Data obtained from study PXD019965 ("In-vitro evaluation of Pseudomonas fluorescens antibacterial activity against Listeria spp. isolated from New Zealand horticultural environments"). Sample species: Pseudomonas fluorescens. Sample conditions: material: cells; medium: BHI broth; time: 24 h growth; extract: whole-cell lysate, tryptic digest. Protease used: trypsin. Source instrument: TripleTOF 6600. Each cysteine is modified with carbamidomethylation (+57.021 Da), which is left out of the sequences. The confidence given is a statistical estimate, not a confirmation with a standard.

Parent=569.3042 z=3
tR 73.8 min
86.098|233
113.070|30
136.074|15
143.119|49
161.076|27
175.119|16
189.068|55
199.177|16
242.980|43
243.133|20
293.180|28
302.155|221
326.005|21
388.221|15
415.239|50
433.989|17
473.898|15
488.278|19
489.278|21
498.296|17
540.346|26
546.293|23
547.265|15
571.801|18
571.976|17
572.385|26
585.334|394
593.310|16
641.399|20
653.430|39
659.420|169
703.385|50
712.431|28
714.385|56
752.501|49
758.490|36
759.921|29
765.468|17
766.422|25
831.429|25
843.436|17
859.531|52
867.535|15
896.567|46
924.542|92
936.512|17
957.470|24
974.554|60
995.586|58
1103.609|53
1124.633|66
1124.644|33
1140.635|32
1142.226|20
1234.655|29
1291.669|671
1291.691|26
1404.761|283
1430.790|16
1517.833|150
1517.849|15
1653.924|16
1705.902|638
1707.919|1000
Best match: GMILGMEDTVSGKVIR [0.99]
PTMs: none | Calculated mass: 1704.8903 Da | Mass error: +0.3 ppm | Share of listed intensity explained: 51% | Cleavages seen: 11 of 15 | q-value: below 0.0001 | Species: Pseudomonas fluorescens | Observed mass: 1704.891 Da | Residues the ladder does not order: G1-M2, G12-I15
Matched peaks: 1291.67 is y12, 1705.90 is prec, 1404.76 is y13, 86.10 is L/I immonium, 302.16 is b3, 659.42 is y6, 1517.83 is y14, 974.55 is y9, 189.07 is b2, 1103.61 is y10, 859.53 is y8, 415.24 is b4, 758.49 is y7, 1234.66 is y11, 161.08 is a2, 572.39 is y5, 641.40 is y6-H2O, 175.12 is y1